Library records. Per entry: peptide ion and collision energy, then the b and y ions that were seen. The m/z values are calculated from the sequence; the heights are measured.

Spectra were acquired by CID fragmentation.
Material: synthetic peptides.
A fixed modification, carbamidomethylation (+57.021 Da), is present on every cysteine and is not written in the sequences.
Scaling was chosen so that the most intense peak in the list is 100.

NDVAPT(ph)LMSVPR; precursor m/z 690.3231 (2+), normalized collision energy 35
230.077=12% = b2
272.172=64% = y2
329.146=69% = b3
371.240=16% = y3
400.183=38% = b4
442.209=5% = y7 2+
458.272=32% = y4
490.735=21% = y8 2+
497.235=8% = b5
526.254=30% = y9 2+
575.788=16% = y10 2+
589.313=27% = y5
702.397=5% = y6
791.333=6% = b7
922.374=6% = b8
980.464=100% = y8
1009.406=4% = b9
1051.501=51% = y9
1108.474=9% = b10
1150.569=3% = y10
1205.527=10% = b11

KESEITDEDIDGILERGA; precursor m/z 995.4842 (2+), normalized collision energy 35
303.178=3% = y3
432.220=5% = y4
474.219=4% = b4
524.227=1% = b9 2+
545.304=22% = y5
587.304=8% = b5
658.388=3% = y6
666.794=1% = b12 2+
688.351=5% = b6
715.410=100% = y7
758.878=1% = y14 2+
779.878=2% = b14 2+
803.378=27% = b7
823.399=1% = y15 2+
830.437=21% = y8
866.915=1% = y16 2+
922.450=15% = b16 2+
931.437=4% = y17 2+
932.421=9% = b8
943.521=34% = y9
950.960=9% = b17 2+
1047.448=22% = b9
1058.548=17% = y10
1160.532=8% = b10
1187.590=35% = y11
1275.559=52% = b11
1302.617=17% = y12
1332.580=2% = b12
1403.665=36% = y13
1445.664=12% = b13
1516.749=10% = y14
1558.748=4% = b14
1645.792=2% = y15
1687.791=4% = b15
1732.824=8% = y16
1861.866=3% = y17

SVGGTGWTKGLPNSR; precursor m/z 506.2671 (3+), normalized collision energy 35
187.108=7% = b2
237.127=1% = y4 2+
473.247=9% = y4
522.777=3% = b11 2+
558.301=2% = y10 2+
608.825=1% = y11 2+
637.336=2% = y12 2+
643.352=1% = y6
665.847=100% = y13 2+

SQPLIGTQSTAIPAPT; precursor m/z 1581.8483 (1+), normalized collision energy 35
596.340=1% = b6
697.388=2% = b7
825.446=3% = b8
912.479=1% = b9
1013.526=3% = b10
1043.537=2% = y11
1084.563=18% = b11
1197.647=100% = b12
1294.700=2% = b13
1365.737=18% = b14
1366.758=11% = y14

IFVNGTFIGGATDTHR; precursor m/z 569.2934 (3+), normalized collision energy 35
261.160=9% = b2
360.228=2% = b3
537.770=1% = y10 2+
588.294=1% = y11 2+
616.805=8% = y12 2+
673.826=15% = y13 2+
723.360=100% = y14 2+
796.894=8% = y15 2+
814.380=2% = y8

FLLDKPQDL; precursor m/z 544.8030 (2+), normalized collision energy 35
247.129=5% = y2
261.160=41% = b2
357.713=2% = b6 2+
358.185=1% = y6 2+
374.244=8% = b3
375.187=2% = y3
414.727=5% = y7 2+
421.742=5% = b7 2+
471.269=4% = y8 2+
472.240=7% = y4
479.256=25% = b8 2+
489.271=7% = b4
600.335=8% = y5
617.366=2% = b5
715.362=35% = y6
828.446=100% = y7
842.477=9% = b7
941.530=3% = y8
957.504=3% = b8

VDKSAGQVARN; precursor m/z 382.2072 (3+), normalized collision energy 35
215.103=10% = b2
215.618=1% = b4 2+
230.137=11% = y4 2+
289.162=4% = y2
294.167=3% = y5 2+
322.677=2% = y6 2+
343.198=4% = b3
343.677=32% = b7 2+
358.196=1% = y7 2+
360.199=66% = y3
393.211=8% = b8 2+
401.712=2% = y8 2+
459.267=45% = y4
465.759=40% = y9 2+
501.267=3% = b5
506.780=6% = b10 2+
523.273=100% = y10 2+
558.288=6% = b6
587.326=3% = y5
686.347=19% = b7

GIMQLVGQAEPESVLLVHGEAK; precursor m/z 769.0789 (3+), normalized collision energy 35
430.212=1% = b4
541.273=3% = y5
543.296=8% = b5
639.856=3% = y12 2+
640.341=5% = y6
642.364=15% = b6
699.386=4% = b7
704.378=11% = y13 2+
739.896=18% = y14 2+
753.425=2% = y7
803.925=12% = y15 2+
827.444=3% = b8
832.436=100% = y16 2+
866.509=2% = y8
881.970=63% = y17 2+
898.482=4% = b9
938.512=24% = y18 2+
1002.542=9% = y19 2+
1027.524=1% = b10
1044.543=3% = b20 2+
1068.062=4% = y20 2+
1278.705=3% = y12

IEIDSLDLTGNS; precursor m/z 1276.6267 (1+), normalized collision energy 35
471.245=5% = b4
491.246=2% = y5
558.277=6% = b5
606.273=3% = y6
671.361=16% = b6
719.357=5% = y7
786.388=54% = b7
806.389=10% = y8
899.472=48% = b8
921.416=6% = y9
1000.520=54% = b9
1034.500=17% = y10
1057.541=22% = b10
1171.584=100% = b11